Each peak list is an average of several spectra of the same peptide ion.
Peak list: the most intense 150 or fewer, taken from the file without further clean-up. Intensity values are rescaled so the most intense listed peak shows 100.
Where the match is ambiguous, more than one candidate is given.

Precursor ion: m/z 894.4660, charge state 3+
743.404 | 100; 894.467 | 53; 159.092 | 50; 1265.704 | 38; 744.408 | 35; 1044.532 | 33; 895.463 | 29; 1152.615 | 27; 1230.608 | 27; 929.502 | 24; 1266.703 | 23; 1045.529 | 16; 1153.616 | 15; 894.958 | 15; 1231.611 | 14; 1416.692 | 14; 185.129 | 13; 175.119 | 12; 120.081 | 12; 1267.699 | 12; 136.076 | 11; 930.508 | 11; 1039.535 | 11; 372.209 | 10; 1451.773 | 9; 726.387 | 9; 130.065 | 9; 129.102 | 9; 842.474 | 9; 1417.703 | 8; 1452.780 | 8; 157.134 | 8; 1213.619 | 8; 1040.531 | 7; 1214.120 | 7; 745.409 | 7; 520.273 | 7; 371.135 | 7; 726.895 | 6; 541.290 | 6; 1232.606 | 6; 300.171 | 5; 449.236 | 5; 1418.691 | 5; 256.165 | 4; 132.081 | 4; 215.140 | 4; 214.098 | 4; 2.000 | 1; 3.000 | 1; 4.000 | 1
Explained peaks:
175.119 y1+
743.404 y6+
372.209 y6++
842.474 y7+
929.502 y8+
1044.532 y9+
1230.608 y10+
1416.692 y11+
1213.619 y20++
185.129 b2+
256.165 b3+
1039.535 b10+
520.273 b10++
1152.615 b11+
1265.704 b12+
1451.773 b13+
726.387 b13++
157.134 a2+
894.467 prec+++
215.140 internal TL
300.171 internal IW
159.092 immonium W
726.895 b13++ iso1
744.408 y6+ iso1
745.409 y6+ iso2
930.508 y8+ iso1
1040.531 b10+ iso1
1045.529 y9+ iso1
1153.616 b11+ iso1
1214.120 y20++ iso1
1231.611 y10+ iso1
1232.606 y10+ iso2
1266.703 b12+ iso1
1267.699 b12+ iso2
1417.703 y11+ iso1
1418.691 y11+ iso2
1452.780 b13+ iso1
Peptide call: ALAPASRDWALIWWDSVPQETLR
Certainty: 0.99
Chemical formula: C124H185N33O34 | Explained intensity: 85% | Cleavages seen: 11 of 22

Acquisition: The sample originates from Escherichia coli. Fragmented by HCD.